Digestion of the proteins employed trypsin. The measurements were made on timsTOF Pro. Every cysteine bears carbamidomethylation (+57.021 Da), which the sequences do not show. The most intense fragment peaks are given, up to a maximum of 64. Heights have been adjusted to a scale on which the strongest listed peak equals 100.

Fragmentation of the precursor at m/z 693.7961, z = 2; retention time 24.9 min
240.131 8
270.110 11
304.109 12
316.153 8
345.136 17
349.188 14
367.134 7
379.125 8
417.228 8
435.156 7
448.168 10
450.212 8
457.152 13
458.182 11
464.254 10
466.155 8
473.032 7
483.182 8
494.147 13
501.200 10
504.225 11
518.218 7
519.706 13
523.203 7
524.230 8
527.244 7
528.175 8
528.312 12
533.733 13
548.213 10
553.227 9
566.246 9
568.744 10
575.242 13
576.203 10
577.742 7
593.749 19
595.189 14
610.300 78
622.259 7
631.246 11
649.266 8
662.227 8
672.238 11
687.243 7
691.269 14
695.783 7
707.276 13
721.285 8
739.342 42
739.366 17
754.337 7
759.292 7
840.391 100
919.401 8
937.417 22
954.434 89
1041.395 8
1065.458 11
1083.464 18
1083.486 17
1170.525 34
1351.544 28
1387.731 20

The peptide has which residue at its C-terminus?
K = lysine.

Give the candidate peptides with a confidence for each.
ESSENTEFNMAK
P(correct): 99%

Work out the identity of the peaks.
m/z 349.188: y3 +MAK
m/z 610.300: y5 +FN
m/z 739.342: y6 +E
m/z 840.391: y7 +T
m/z 954.434: y8 +N
m/z 1083.486: y9 +E
m/z 1170.525: y10 +S
m/z 304.109: b3 +ESS
m/z 937.417: y8-NH3
m/z 1065.458: y9-H2O
m/z 533.733: y9-NH3++
m/z 759.292: b7-H2O

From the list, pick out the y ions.
y3, y5, y6, y7, y8, y9 and y10.

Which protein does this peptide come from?
Latexin (A0A8C2G0P7, Cyprinus carpio), residues 224 to 235 (other genes whose proteins hold it: 8).

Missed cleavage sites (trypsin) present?
Zero missed sites.